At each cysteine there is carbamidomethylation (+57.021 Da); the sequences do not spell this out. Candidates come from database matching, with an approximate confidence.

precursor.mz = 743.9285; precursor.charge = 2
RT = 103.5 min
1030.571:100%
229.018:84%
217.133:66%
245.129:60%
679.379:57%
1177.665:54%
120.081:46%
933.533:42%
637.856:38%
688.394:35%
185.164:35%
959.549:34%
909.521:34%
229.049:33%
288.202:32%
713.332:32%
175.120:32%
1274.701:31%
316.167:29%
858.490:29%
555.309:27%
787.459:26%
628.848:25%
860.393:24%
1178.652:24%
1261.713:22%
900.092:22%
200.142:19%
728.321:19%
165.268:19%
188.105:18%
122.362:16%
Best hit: LVPFATAVAELDLK
Confidence: confident
Elemental formula: C70H115N15O20
Share of listed intensity explained: 41%
Cleavages seen: 7 of 13
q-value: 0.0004
Measured neutral mass: 1485.842 Da
Residues the ladder does not order: L1-V2, A9-K14
Ions assigned: 120.081 is immonium F | 185.164 is a2 | 316.167 is int(PFA) | 628.848 is y12-H2O(2+) | 637.856 is y12(2+) | 688.394 is y6 | 787.459 is y7 | 858.490 is y8 | 959.549 is y9 | 1030.571 is y10 | 1177.665 is y11 | 1274.701 is y12

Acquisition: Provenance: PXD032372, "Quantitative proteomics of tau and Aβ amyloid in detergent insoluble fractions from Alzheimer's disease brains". Sample origin: Homo sapiens. Sample details: material: frontal cortex; clinical group: Alzheimer's disease. Digestion protease: trypsin. Fragmentation: HCD; instrument: Orbitrap Eclipse.